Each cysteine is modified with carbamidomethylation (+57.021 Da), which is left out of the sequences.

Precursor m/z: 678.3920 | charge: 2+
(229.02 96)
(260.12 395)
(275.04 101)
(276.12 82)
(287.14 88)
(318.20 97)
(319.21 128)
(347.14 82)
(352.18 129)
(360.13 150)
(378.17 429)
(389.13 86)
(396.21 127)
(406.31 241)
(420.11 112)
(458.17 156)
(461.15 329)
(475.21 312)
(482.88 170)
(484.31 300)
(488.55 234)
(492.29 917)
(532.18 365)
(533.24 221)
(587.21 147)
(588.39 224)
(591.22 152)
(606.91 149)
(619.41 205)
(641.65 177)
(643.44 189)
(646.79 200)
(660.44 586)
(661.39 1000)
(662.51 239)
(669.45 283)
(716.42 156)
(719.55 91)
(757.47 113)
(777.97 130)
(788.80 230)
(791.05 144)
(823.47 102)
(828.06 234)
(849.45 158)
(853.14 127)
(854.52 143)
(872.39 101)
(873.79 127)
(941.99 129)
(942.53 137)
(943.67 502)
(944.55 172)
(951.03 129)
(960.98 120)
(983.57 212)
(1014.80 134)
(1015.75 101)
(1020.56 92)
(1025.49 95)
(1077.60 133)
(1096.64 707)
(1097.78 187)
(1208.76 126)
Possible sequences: {"LDLAAGVDVEIKL": "99%"}
Modifications: none
Molecular formula: C61H106N14O20
Calculated monoisotopic mass: 1354.7708 Da
Cleavages seen: 7 of 12
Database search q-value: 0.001
Source protein: Small ribosomal subunit protein uS10 (rpsJ, A0A1E7YQP5)
Residues: 90-102
Interpreted peaks:
* 260.12 = y2+
* 716.42 = y6+
* 943.67 = y9+
* 229.02 = b2+
* 484.31 = b5+
* 854.52 = b9+
* 983.57 = b10+
* 1096.64 = b11+
* 669.45 = precursor-H2O++
* 944.55 = y9+ isotope
* 1097.78 = b11+ isotope

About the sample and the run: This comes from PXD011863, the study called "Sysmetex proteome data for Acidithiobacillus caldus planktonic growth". Organism: Acidithiobacillus caldus. Enzyme: trypsin. The mass spectrometer used for acquisition was LTQ Orbitrap Elite. Fragment tolerance: 0.5 m/z.